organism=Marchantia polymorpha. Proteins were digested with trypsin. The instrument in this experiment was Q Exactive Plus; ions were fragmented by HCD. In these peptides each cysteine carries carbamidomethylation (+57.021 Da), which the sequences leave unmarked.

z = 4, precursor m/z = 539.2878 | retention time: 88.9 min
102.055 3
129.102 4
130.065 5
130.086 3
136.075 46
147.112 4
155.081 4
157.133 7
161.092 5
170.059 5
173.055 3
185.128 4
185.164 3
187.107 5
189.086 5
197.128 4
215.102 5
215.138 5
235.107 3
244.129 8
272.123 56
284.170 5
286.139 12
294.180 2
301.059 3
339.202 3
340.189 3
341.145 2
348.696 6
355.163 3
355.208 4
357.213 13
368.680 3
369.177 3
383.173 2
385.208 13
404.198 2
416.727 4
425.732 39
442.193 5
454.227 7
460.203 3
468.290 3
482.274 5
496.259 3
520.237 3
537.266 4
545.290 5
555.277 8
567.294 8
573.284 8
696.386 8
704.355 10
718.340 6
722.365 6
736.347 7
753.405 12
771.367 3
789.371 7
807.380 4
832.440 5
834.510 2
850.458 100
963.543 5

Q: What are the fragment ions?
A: y1+ 147.112, y2+ 284.170, y3+ 355.208, y4+ 468.290, y6+ 696.386, y6++ 348.696, y7+ 753.405, y8+ 850.458, y8++ 425.732, y9+ 963.543, y9++ 482.274, b2+ 189.086, b5+ 460.203, b6+ 573.284, b7+ 736.347, b8+ 807.380, y1-H2O+ 129.102, y1-NH3+ 130.086, b5-H2O+ 442.193, b6-H2O+ 555.277, b7-H2O+ 718.340, b8-H2O+ 789.371, a2+ 161.092, a6+ 545.290, int(PG) 155.081, int(AI-CO) 157.133, int(DG) 173.055, int(AI) 185.128, int(SV) 187.107, int(VD) 215.102, int(YA) 235.107, int(VDG) 272.123, int(DGI) 286.139, int(PGPM) 383.173, int(VDGI) 385.208, int(PGPML) 496.259, int(PGPMLA) 567.294, Imm-Y 136.075

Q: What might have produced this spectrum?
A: TSVDGIYAIGDVIPGPMLAHK
ID confidence: 0.99

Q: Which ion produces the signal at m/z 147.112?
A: m/z 147.112 is assigned as y1+, that is, the last residue (K), charge 1+.

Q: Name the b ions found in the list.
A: b2, b5, b6, b7 and b8.

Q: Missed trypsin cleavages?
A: Zero.